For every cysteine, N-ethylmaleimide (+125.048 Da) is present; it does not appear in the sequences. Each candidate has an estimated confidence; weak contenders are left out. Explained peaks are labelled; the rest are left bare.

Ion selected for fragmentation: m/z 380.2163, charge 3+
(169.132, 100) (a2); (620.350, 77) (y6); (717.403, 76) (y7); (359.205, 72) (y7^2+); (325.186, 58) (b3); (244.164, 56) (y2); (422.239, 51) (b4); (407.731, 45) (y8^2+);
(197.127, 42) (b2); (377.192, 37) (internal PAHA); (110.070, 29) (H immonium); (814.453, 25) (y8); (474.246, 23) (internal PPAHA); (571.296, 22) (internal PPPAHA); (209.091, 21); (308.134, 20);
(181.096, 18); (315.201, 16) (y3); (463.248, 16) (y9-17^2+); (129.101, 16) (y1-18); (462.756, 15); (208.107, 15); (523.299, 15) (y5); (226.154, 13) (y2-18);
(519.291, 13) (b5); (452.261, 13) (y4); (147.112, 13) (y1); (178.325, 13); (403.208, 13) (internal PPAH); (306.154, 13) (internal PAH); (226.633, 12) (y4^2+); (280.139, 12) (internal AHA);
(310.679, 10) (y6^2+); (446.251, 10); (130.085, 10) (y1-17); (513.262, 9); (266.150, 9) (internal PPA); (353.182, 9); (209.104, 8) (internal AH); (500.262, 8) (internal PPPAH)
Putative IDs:
- PVQPPPAHAPK (99%)
Molecular formula: C53H83N15O13
Calculated monoisotopic mass: 1137.6295 Da
Mass error: -2.1 ppm
Intensity explained: 88%
Cleavages seen: 9 of 10
Order taken from the database: P1-V2

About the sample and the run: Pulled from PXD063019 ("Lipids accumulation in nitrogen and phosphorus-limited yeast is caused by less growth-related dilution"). Organisms in this study: Yarrowia lipolytica and Rhodotorula toruloides. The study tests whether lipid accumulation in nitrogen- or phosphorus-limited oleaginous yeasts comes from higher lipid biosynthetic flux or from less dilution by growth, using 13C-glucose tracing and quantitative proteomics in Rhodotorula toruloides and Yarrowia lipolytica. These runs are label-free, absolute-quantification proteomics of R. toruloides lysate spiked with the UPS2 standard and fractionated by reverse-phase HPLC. Experimental condition: strain: IFO0880; material: cells; method: label-free data-dependent acquisition, Orbitrap Fusion Lumos. The digestion used trypsin. The fragments were produced by HCD.